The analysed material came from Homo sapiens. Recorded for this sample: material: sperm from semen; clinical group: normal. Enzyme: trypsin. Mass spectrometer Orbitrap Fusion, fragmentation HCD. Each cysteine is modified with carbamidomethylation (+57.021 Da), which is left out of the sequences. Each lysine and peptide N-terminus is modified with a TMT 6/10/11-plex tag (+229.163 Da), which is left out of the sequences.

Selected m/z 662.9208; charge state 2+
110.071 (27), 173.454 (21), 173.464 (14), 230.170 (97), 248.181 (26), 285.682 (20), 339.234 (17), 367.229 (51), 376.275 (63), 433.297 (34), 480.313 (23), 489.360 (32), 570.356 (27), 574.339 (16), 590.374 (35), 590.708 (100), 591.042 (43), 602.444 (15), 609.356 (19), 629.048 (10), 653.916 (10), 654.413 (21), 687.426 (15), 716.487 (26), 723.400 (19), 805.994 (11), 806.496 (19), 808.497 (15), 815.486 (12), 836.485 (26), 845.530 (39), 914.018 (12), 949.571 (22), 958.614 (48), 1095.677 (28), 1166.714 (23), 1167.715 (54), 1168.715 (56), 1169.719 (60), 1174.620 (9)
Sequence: HIENILK
Chance of being right: 70%
Alternative assignments: HLENLLK (confidence 25%)
The I/L forms fit the peaks equally well.
Fragment ions for the leading candidate: 110.071 [immonium H] | 230.170 [intact tag] | 339.234 [a_1] | 367.229 [b_1] | 376.275 [y_1] | 480.313 [b_2] | 489.360 [y_2] | 602.444 [y_3] | 609.356 [b_3] | 653.916 [parent-H2O(2+)] | 654.413 [parent-NH3(2+)] | 716.487 [y_4] | 723.400 [b_4] | 836.485 [b_5] | 845.530 [y_5] | 949.571 [b_6] | 958.614 [y_6]
Probably mixed in: GSISIQTEEQIHGK (3+), giving 433.297 [y_2] | 570.356 [y_3] | 574.339 [b_4] | 687.426 [b_5] | 815.486 [b_6] | 1174.620 [b_9]